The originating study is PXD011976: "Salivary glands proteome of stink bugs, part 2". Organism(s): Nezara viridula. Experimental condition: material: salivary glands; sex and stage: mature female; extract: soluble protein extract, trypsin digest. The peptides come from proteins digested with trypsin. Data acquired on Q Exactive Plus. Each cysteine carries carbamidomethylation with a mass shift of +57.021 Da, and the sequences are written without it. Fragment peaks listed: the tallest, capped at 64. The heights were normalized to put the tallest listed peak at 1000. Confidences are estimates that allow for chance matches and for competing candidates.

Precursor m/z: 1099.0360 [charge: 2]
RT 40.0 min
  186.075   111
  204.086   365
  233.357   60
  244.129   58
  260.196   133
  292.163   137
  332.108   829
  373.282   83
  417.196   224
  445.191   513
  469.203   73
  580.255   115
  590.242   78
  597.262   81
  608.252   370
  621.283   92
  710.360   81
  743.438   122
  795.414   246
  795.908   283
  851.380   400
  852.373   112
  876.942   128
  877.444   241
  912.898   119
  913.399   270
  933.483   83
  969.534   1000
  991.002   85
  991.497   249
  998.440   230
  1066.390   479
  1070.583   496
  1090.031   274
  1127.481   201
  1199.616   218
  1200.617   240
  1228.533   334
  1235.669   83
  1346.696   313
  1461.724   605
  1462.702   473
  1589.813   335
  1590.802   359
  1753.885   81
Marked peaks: y2 at 260.196; y3 at 373.282; y7 at 743.438; y9 at 969.534; y10 at 1070.583; y11 at 1199.616; y12 at 1346.696; y13 at 1461.724; y14 at 1589.813; y14^2 at 795.414; y15^2 at 876.942; y16^2 at 933.483; y17^2 at 991.002; b3 at 332.108; b4 at 445.191; b5 at 608.252; b7 at 851.380; b8 at 998.440; b9 at 1127.481; b10 at 1228.533; b16^2 at 912.898; b5-H2O at 590.242; a4 at 417.196; p-H2O^2 at 1090.031; internal KD at 244.129; internal YK at 292.163; internal PEGAN at 469.203; internal PEGANQ at 597.262; y14^2 iso1 at 795.908; y15^2 iso1 at 877.444; y11 iso1 at 1200.617
Matches:
  TDDLYKDFETPEGANQILK 0.99
Elemental formula: C97H149N23O35
Monoisotopic mass: 2196.0586 Da
Explained intensity: 74%
Backbone bonds with an ion: 12 of 18
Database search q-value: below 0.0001
Taxon: Nezara viridula
Neutral mass: 2196.057 Da
Residues whose order the peaks leave open: T1-D2, P11-E12, G13-Q16, L18-K19